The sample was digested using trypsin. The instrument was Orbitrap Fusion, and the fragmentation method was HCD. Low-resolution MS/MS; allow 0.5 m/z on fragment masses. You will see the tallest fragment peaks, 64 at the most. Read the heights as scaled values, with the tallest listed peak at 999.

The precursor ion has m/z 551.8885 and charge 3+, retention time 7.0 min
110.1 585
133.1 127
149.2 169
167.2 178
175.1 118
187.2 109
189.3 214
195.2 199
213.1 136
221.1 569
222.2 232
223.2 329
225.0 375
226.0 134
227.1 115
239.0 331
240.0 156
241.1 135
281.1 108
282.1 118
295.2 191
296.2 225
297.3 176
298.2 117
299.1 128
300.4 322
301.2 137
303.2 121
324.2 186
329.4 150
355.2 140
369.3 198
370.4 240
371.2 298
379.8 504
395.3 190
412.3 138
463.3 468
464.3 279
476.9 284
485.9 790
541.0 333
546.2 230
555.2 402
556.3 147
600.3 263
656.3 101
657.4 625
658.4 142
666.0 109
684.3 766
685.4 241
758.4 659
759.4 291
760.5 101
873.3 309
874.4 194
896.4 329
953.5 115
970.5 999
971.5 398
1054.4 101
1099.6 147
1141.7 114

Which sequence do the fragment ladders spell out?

Given a precursor m/z of 551.8885 and a charge of 3+, the neutral mass equals 1652.644 Da.

Reading from the C-terminal end, the y series starts at water plus a proton (19.018):
y1 175.1: +156.1 = R
y2 303.2: +128.1 = K/Q
y3 463.3: +160.1 = C(+57.02)
y4 600.3: +137.0 = H
y5 657.4: +57.1 = G
y6 758.4: +101.0 = T
y7 873.3: +114.9 = D
y8 970.5: +97.2 = P
y9 1099.6: +129.1 = E
From the final y ion to the whole peptide (MH+): 554.1 = a gap of unknown composition

Starting from a proton (1.007), the b series reads from the N-terminus:
b2 195.2: +194.2 = a gap (could be G + H, or P + P, in either order)
b3 324.2: +129.0 = E
b4 395.3: +71.1 = A
b5 555.2: +159.9 = C(+57.02)
b6 684.3: +129.1 = E
b8 896.4: +212.1 = a gap (could be D + P, or L/I + V, in either order)
b10 1054.4: +158.0 = a gap (could be A + S, or G + T, in either order)

So far the sequence reads (194.2 Da)EAC[Carbamidomethyl]EPDTGHC[Carbamidomethyl](K/Q)R, with masses in place of the unread parts.

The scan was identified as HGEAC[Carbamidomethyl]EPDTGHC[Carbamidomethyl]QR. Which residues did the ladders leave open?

HG accounts for the 194.2 gap (calc. 194.080).
The whole peptide comes to 1652.642 Da, against 1652.644 measured.

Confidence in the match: 99%
Labelled peaks: 110.1: imm H, 167.2: a2, 175.1: y1, 195.2: b2, 296.2: a3, 303.2: y2, 324.2: b3, 329.4: y5++, 379.8: y6++, 395.3: b4, 463.3: y3, 476.9: y8-H2O++, 485.9: y8++, 546.2: precursor-H2O+++, 555.2: b5, 556.3: b5 M+1, 600.3: y4, 656.3: a6, 657.4: y5, 658.4: y5 M+1, 666.0: y11++, 684.3: b6, 685.4: b6 M+1, 758.4: y6, 759.4: y6 M+1, 873.3: y7, 874.4: y7 M+1, 896.4: b8, 970.5: y8, 971.5: y8 M+1, 1054.4: b10, 1099.6: y9